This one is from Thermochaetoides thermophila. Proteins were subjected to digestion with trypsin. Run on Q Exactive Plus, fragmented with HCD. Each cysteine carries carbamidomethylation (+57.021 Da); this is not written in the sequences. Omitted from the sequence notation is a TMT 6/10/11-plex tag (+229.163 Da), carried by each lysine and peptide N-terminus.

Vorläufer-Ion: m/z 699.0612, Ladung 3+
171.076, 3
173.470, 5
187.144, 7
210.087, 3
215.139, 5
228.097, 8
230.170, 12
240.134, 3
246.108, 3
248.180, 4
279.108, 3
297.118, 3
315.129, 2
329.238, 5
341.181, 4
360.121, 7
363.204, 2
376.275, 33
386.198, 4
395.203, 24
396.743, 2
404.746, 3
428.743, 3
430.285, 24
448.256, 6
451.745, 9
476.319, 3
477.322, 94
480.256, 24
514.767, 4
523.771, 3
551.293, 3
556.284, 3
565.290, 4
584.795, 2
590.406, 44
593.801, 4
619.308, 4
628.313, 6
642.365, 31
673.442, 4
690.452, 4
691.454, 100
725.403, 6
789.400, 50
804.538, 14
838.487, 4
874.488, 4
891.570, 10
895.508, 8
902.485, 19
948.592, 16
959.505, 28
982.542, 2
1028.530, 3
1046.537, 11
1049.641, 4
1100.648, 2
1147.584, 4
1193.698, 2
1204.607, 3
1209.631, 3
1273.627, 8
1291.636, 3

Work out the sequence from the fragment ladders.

The precursor ion (m/z 699.0612, charge 3+) has a neutral mass of 2094.162 Da.

y series (read from the C-terminus; start 19.018, water plus a proton):
y1 376.275: +357.257 = K(+229.16)
y2 477.322: +101.047 = T
y3 590.406: +113.084 = L/I
y4 691.454: +101.048 = T
y5 804.538: +113.084 = L/I
y6 891.570: +87.032 = S
y7 948.592: +57.022 = G
y8 1049.641: +101.049 = T
y10 1193.698: +144.057 = a gap that may be G + S (this step gives no order)
Between the last y ion and the whole peptide (MH+): 901.47 = a gap, left open

b series, N-terminal end first, starting from the mass of a proton (1.007):
b1 329.238: +328.231 = V with the terminal +229.16
b2 430.285: +101.047 = T
b4 642.365: +212.080 = a gap that may be D + P (this step gives no order)
b5 789.400: +147.035 = M(+15.99)
b6 902.485: +113.085 = L/I
b7 959.505: +57.020 = G
b8 1046.537: +87.032 = S
b9 1147.584: +101.047 = T
b10 1204.607: +57.023 = G
b11 1291.636: +87.029 = S

Putting the steps together: VT(212.080 Da)M[Oxidation]LGSTGSLTLTK. This is not a full sequence. Mass does not tell L from I, so L stands for either.

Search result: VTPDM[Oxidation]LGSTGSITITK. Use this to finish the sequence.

PD accounts for the 212.080 gap (calc. 212.080).
Whole peptide: calculated 2094.165 Da, measured 2094.162.

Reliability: firm
Assignments: 691.454 (y4+), 477.322 (y2+), 789.400 (b5+), 590.406 (y3+), 376.275 (y1+), 642.365 (b4+), 959.505 (b7+), 430.285 (b2+), 902.485 (b6+), 948.592 (y7+), 804.538 (y5+), 230.170 (tag ion), 1046.537 (b8+), 891.570 (y6+), 1273.627 (b11-H2O+), 228.097 (int. GST-H2O), 895.508 (b7-CH4SO+), 187.144 (int. IT-CO), 360.121 (int. PDM[Oxidation]), 725.403 (b5-CH4SO+), 329.238 (b1+), 215.139 (int. IT), 874.488 (a6+), 838.487 (b6-CH4SO+), 1049.641 (y8+), 1147.584 (b9+), 673.442 (y4-H2O+), 1291.636 (b11+), 1028.530 (b8-H2O+), 1204.607 (b10+), 246.108 (int. GST), 982.542 (b8-CH4SO+), 1193.698 (y10+)